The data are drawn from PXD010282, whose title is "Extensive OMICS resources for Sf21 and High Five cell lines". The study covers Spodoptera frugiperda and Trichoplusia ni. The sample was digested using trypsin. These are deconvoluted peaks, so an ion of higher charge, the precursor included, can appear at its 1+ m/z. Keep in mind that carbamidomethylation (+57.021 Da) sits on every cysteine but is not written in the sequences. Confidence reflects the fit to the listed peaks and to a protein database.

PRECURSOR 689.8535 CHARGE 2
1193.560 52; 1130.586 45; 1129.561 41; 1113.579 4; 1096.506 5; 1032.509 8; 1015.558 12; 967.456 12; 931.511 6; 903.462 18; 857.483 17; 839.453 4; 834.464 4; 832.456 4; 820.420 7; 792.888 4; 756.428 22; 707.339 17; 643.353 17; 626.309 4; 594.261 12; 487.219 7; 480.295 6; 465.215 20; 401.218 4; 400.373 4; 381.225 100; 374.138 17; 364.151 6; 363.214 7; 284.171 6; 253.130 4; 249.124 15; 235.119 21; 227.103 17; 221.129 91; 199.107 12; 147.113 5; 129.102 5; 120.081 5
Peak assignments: 120.081 F immonium, 129.102 y1-H2O, 147.113 y1, 221.129 a2, 235.119 internal PH, 249.124 b2, 284.171 y2, 363.214 y3-H2O, 364.151 b3, 381.225 y3, 480.295 y4, 643.353 y5, 857.483 y7, 1015.558 y9, 1130.586 y10
Potential peptides:
1. TFDGTTLYVPHK [near certain]
PTMs: none
Formula: C64H95N15O19
Precursor mass error: -0.3 ppm
Cleavages seen: 8 of 11
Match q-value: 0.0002
Neutral mass: 1377.692 Da